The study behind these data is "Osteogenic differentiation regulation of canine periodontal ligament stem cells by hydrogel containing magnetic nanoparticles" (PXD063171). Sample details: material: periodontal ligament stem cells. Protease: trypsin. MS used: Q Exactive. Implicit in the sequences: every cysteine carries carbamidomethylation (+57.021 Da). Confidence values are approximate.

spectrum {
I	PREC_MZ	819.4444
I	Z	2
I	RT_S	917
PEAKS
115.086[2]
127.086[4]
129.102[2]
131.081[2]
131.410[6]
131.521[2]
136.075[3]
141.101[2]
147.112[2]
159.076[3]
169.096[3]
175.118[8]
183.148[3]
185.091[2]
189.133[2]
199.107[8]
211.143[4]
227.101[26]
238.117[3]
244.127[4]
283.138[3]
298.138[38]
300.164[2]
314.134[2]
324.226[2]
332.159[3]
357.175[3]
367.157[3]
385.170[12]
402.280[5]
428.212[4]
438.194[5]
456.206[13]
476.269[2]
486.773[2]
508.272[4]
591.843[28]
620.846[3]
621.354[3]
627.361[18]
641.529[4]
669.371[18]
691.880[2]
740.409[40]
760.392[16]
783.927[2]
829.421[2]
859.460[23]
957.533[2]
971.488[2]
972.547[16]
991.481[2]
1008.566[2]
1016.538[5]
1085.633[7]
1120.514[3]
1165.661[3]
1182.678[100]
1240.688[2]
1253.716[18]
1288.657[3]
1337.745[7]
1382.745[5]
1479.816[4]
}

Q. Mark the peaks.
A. y1 +R = 175.118, y3 +VK = 402.280, y6 +NED = 760.392, y7 +V = 859.460, y8 +L = 972.547, y8(2+) = 486.773, y9 +L = 1085.633, y10 +P = 1182.678, y10(2+) = 591.843, y11 +A = 1253.716, y11(2+) = 627.361, y12 +E = 1382.745, y12(2+) = 691.880, y13 +P = 1479.816, y13(2+) = 740.409, y14(2+) +S = 783.927, b2 +AS = 159.076, b4 +PE = 385.170, b5 +A = 456.206, y10-NH3 = 1165.661, b3-H2O = 238.117, b4-H2O = 367.157, b5-H2O = 438.194, a2 = 131.081, a4 = 357.175, a5 = 428.212, int. AP-CO = 141.101, int. AP = 169.096, int. PL-CO = 183.148, int. SP = 185.091, int. PE-CO = 199.107, int. PL = 211.143, int. PE = 227.101, int. PEA = 298.138, int. SPE = 314.134, int. PLL = 324.226, int. PEAPL = 508.272, int. PEAPLL = 621.354

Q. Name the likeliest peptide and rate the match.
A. ASPEAPLLVNEDVKR - 99%